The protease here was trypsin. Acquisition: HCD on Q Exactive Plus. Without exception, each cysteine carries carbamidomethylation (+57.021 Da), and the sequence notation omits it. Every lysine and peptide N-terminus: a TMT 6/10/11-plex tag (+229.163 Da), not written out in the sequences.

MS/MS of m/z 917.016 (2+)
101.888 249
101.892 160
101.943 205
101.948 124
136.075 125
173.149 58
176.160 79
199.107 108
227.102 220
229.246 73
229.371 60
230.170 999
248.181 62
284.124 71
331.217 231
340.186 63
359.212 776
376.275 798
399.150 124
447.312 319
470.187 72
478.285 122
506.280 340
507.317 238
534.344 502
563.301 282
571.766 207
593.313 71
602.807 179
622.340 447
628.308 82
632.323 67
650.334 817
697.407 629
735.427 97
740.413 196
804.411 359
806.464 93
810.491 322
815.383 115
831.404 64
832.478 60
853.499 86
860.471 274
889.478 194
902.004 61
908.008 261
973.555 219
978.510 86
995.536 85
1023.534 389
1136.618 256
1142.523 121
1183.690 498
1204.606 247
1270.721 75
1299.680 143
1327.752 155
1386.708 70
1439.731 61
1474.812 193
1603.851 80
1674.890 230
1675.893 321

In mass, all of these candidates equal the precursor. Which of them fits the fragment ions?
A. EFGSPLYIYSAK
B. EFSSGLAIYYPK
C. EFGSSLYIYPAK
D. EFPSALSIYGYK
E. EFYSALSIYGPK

Candidate A: EFGSPLYIYSAK.

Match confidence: high
Interpreted peaks: 136.075 imm Y | 230.170 intact tag | 331.217 a1 | 359.212 b1 | 376.275 y1 | 447.312 y2 | 478.285 a2 | 506.280 b2 | 534.344 y3 | 563.301 b3 | 622.340 a4 | 632.323 b4-H2O | 650.334 b4 | 697.407 y4 | 810.491 y5 | 832.478 a6 | 860.471 b6 | 908.008 prec-H2O(2+) | 973.555 y6 | 995.536 a7 | 1023.534 b7 | 1136.618 b8 | 1183.690 y8 | 1270.721 y9 | 1299.680 b9 | 1327.752 y10 | 1386.708 b10 | 1439.731 b11-H2O | 1474.812 y11